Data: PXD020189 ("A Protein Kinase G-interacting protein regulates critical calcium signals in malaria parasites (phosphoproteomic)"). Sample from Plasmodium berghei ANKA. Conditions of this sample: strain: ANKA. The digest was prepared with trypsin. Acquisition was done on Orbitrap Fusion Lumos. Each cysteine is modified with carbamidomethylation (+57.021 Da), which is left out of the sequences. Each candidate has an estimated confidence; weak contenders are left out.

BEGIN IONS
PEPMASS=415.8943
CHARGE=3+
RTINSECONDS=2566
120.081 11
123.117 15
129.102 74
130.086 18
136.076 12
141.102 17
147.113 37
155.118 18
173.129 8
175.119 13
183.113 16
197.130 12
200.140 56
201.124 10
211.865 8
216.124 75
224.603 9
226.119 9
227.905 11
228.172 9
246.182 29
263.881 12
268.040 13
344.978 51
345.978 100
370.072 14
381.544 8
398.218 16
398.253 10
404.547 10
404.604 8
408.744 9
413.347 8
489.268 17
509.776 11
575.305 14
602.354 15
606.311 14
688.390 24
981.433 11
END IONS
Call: NISDKIEAEVK (near certain, 99%)
Mods: none; Molecular formula: C53H92N14O20; Monoisotopic mass: 1244.6612 Da; Mass error: -0.1 ppm; Intensity explained: 34%; Bond coverage: 6 of 10; Taxon: Plasmodium berghei
Ion assignments: 129.10 y1-H2O; 130.09 y1-NH3; 147.11 y1; 200.14 a2; 228.17 y2-H2O; 246.18 y2; 408.74 y7++; 509.78 y9++; 575.31 y5; 688.39 y6